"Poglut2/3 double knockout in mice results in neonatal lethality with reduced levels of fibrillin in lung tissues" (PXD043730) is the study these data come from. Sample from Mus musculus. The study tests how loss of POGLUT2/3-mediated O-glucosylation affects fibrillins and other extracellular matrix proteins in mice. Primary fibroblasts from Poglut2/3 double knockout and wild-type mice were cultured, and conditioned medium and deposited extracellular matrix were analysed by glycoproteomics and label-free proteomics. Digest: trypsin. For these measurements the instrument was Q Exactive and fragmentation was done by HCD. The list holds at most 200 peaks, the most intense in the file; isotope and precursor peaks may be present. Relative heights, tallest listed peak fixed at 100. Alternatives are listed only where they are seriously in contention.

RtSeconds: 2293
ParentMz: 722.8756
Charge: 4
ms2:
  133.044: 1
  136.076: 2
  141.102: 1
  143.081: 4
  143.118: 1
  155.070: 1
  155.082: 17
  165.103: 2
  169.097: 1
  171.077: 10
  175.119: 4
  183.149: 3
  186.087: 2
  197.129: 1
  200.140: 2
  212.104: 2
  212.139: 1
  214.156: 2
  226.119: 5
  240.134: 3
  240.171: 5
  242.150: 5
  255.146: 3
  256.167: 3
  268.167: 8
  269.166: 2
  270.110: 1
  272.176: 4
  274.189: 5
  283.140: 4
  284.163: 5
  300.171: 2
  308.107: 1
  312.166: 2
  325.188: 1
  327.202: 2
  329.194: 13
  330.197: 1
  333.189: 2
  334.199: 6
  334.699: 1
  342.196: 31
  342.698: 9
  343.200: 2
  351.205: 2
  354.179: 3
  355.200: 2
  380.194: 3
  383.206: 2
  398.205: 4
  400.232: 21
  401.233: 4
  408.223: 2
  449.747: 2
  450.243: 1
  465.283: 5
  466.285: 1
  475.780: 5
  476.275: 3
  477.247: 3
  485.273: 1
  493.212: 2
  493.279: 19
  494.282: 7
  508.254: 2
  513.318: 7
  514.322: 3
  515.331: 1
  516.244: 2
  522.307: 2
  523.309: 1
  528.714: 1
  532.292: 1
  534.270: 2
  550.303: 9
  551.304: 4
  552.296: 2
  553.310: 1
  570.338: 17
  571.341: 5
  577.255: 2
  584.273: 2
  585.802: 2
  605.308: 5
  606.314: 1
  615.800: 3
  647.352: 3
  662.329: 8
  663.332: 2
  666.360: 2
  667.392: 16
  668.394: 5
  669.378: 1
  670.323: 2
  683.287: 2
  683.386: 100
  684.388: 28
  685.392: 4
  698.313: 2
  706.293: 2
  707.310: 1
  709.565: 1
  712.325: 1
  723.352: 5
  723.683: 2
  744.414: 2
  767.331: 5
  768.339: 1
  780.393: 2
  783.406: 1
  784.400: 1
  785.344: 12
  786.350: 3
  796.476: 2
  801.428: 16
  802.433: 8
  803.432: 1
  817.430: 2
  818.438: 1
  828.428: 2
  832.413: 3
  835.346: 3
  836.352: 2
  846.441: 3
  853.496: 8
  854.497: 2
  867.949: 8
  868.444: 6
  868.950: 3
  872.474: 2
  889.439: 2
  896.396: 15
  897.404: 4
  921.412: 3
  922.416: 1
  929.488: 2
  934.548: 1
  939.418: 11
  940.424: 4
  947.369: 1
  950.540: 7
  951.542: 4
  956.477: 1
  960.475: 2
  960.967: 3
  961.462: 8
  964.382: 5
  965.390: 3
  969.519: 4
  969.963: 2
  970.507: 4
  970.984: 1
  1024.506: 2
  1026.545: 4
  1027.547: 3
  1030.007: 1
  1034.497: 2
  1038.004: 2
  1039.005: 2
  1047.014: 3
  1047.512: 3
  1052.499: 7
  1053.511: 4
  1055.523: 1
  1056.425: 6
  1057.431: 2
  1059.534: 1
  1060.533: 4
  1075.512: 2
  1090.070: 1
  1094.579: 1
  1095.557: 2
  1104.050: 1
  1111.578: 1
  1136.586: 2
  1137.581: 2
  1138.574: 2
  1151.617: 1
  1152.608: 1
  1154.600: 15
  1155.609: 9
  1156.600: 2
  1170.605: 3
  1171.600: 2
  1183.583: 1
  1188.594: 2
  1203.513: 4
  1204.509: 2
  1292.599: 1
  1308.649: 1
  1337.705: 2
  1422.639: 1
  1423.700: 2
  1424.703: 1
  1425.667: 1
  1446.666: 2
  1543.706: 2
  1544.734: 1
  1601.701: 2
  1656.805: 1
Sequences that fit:
1. GPAGPIGPPGPAGQPGDKGEGGSPGLP[+15.9949]GIAGPR	leaning
Marked peaks: 683.386 = y(7) | 342.196 = y(7)++ | 684.388 = y(7) M+1 | 400.232 = y(4) | 493.279 = b(6) | 570.338 = y(6) | 155.082 = b(2) | 801.428 = b(10) | 1154.600 = b(14) | 329.194 = y(3) | 171.077 = internal P[+15.9949]G | 550.303 = b(7) | 1155.609 = b(14) M+1 | 342.698 = y(7)++ M+1 | 867.949 = y(19)++ | 802.433 = b(10) M+1 | 268.167 = internal GPI | 961.462 = b(23)-NH3++ | 853.496 = y(9) | 513.318 = y(5) | 494.282 = b(6) M+1 | 950.540 = y(10) | 868.444 = y(19)++ M+1 | 242.150 = internal GIA | 284.163 = internal GLP[+15.9949] | 465.283 = a(6) | 226.119 = b(3) | 571.341 = y(6) M+1 | 475.780 = y(10)++ | 551.304 = b(7) M+1 | 951.542 = y(10) M+1 | 143.081 = internal P[+15.9949]G-CO | 1026.545 = b(13) | 401.233 = y(4) M+1 | 685.392 = y(7) M+2 | 283.140 = b(4) | 398.205 = internal PGDK | 969.519 = b(12) | 272.176 = y(2) | 175.119 = y(1) | 1047.014 = b(25)++ | 1027.547 = b(13) M+1 | 868.950 = y(19)++ M+2 | 255.146 = y(2)-NH3 | 354.179 = internal PAGQ | 1047.512 = b(25)++ M+1 | 514.322 = y(5) M+1 | 960.967 = b(23)-H2O++ | 477.247 = internal PPGPAG | 380.194 = b(5) | 647.352 = b(8) | 312.166 = y(3)-NH3 | 796.476 = y(8) | 343.200 = y(7)++ M+2 | 508.254 = internal PGPAGQ | 1137.581 = b(14)-NH3 | 854.497 = y(9) M+1 | 1423.700 = b(17) | 1188.594 = b(28)++ | 165.103 = y(3)++ | 355.200 = internal SPGL | 383.206 = y(4)-NH3 | 584.273 = internal PGDKGE | 1337.705 = y(15) | 666.360 = y(7)-NH3 | 1136.586 = b(14)-H2O | 889.439 = b(21)-NH3++ | 960.475 = y(21)++ | 744.414 = b(9) | 1038.004 = b(25)-H2O++ | 969.963 = b(23)++ | 522.307 = a(7) | 186.087 = internal GQ | 780.393 = y(26)+++ | 783.406 = b(10)-H2O | 325.188 = internal GPIG | 141.102 = internal PA-CO | 1308.649 = b(16) | 466.285 = a(6) M+1 | 1424.703 = b(17) M+1 | 1094.579 = y(12) | 803.432 = b(10) M+2 | 1151.617 = y(13) | 553.310 = y(6)-NH3 | 169.097 = internal PA | 532.292 = b(7)-H2O | 330.197 = y(3) M+1 | 270.110 = internal PGD